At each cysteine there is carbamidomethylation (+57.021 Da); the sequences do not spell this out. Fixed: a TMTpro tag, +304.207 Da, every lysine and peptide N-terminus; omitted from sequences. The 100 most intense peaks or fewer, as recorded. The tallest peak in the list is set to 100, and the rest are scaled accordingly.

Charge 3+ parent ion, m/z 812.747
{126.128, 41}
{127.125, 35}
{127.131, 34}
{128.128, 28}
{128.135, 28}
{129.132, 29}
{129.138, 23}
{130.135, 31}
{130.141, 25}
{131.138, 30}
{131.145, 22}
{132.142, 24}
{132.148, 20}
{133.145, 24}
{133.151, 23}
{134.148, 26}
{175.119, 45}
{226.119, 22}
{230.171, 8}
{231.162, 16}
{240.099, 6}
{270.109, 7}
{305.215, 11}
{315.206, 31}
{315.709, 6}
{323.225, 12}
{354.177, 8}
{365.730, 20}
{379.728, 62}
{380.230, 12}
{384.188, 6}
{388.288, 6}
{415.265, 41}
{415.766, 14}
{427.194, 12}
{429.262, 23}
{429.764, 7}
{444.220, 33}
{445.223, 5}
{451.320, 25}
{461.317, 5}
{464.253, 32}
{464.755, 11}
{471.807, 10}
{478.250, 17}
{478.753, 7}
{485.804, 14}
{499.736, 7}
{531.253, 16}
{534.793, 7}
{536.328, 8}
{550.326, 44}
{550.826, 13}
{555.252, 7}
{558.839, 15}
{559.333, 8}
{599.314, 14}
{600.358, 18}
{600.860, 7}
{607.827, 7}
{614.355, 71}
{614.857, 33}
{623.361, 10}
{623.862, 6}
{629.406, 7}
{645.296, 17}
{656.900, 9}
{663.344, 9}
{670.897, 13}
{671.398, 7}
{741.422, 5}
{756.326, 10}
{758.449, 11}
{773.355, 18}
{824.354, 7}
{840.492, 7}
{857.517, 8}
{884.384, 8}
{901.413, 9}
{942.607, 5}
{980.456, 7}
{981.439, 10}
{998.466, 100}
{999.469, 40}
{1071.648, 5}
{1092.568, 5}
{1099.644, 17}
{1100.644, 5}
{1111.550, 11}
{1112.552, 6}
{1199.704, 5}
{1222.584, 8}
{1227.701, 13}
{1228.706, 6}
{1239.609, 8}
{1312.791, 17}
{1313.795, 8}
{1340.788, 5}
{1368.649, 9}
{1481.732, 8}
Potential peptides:
#1 RVS(+79.97)EVLEQLPQQNSPGDR	near certain, 99%
Mods: phosphorylation on S3; Intensity explained: 80%; Bonds covered: 12 of 17; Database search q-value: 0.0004; Order not fixed by the main ion series: V2-V5, P15-D17
Peak identities:
mz,ion
175.119,y1
444.220,y4
531.253,y5
645.296,y6
773.355,y7
901.413,y8
998.466,y9
499.736,y9^2
1111.550,y10
1239.609,y11
1368.649,y12
1481.732,y13
461.317,b1
231.162,b1^2
478.250,b5^2
534.793,b6^2
599.314,b7^2
663.344,b8^2
427.194,y4-NH3
756.326,y7-NH3
884.384,y8-NH3
980.456,y9-H2O
981.439,y9-NH3
1222.584,y11-NH3
629.406,b3-H3PO4
315.206,b3-H3PO4^2
758.449,b4-H3PO4
379.728,b4-H3PO4^2
857.517,b5-H3PO4
429.262,b5-H3PO4^2
485.804,b6-H3PO4^2
1099.644,b7-H3PO4
550.326,b7-H3PO4^2
1227.701,b8-H3PO4
614.355,b8-H3PO4^2
1340.788,b9-H3PO4
670.897,b9-H3PO4^2
226.119,int(PQ)
270.109,int(PGD)
354.177,int(PQQ)
555.252,int(PQQNS)
305.215,tag ion
126.128,reporter
127.125,reporter
127.131,reporter
128.128,reporter
128.135,reporter
129.132,reporter
129.138,reporter
130.135,reporter
130.141,reporter
131.138,reporter
131.145,reporter
132.142,reporter
132.148,reporter
133.145,reporter
133.151,reporter
134.148,reporter
315.709,b3-H3PO4^2 M+1
380.230,b4-H3PO4^2 M+1
429.764,b5-H3PO4^2 M+1
445.223,y4 M+1
478.753,b5^2 M+1
550.826,b7-H3PO4^2 M+1
614.857,b8-H3PO4^2 M+1
671.398,b9-H3PO4^2 M+1
999.469,y9 M+1
1100.644,b7-H3PO4 M+1
1112.552,y10 M+1
1228.706,b8-H3PO4 M+1

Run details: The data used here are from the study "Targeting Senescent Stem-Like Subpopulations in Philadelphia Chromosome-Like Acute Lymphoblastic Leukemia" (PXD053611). Sample organism: Mus musculus. Experimental condition: run type: fraction series; material: leukemia cells from xenograft; health: CRLF2-rearranged Ph-like B-cell acute lymphoblastic leukemia; treatment: ruxolitinib in vivo; extract: TiO2 phosphopeptide enrichment; mixed channels: ruxolitinib 0, 3, 7, 28, 56 days in two xenograft models; fraction: 12. enzyme=trypsin. Instrument: Q Exactive HF, HCD.